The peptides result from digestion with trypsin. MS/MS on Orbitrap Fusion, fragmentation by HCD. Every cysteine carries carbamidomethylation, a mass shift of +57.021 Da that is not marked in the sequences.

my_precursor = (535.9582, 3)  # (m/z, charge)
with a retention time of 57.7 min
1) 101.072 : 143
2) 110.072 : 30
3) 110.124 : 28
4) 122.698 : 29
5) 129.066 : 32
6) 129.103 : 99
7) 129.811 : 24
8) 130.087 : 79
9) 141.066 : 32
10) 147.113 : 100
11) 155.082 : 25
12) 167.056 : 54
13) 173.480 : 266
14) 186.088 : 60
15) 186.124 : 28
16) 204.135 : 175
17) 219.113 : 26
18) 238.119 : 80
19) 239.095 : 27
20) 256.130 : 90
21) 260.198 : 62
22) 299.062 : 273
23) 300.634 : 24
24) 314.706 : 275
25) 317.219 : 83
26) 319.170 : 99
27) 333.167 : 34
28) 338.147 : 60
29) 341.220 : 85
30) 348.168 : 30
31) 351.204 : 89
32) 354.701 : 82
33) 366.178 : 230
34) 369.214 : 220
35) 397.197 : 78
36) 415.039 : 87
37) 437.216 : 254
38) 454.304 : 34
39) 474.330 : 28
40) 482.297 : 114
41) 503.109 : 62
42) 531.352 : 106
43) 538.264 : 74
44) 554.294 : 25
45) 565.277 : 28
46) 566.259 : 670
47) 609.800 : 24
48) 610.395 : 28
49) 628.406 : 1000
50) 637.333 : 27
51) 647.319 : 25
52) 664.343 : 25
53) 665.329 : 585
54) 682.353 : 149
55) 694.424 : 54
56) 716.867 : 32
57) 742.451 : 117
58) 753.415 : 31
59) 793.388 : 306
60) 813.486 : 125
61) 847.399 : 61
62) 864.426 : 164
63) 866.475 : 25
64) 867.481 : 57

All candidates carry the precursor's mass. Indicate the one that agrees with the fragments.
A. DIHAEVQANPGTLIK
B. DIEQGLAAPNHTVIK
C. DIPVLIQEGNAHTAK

It's A: DIHAEVQANPGTLIK. Matches (b and y ions) = 18 for A, 2 for B and 1 for C.

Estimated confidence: 0.99
Assignments:
ion	m/z
Q immonium	101.072
H immonium	110.072
y1-H2O+	129.103
y1-NH3+	130.087
y1+	147.113
int PG	155.082
int AN	186.088
b4++	219.113
int PGT-H2O	238.119
int PGT	256.130
y2+	260.198
y6++	314.706
b6++	333.167
int HAE	338.147
b3-H2O+	348.168
b3+	366.178
int PGTL	369.214
b7++	397.197
b4+	437.216
y4+	474.330
int PGTLI	482.297
y5+	531.352
b10++	538.264
b5+	566.259
y6-H2O+	610.395
y6+	628.406
a6+	637.333
b6-H2O+	647.319
b6+	665.329
y7+	742.451
b7+	793.388
y8+	813.486
b8-NH3+	847.399
b8+	864.426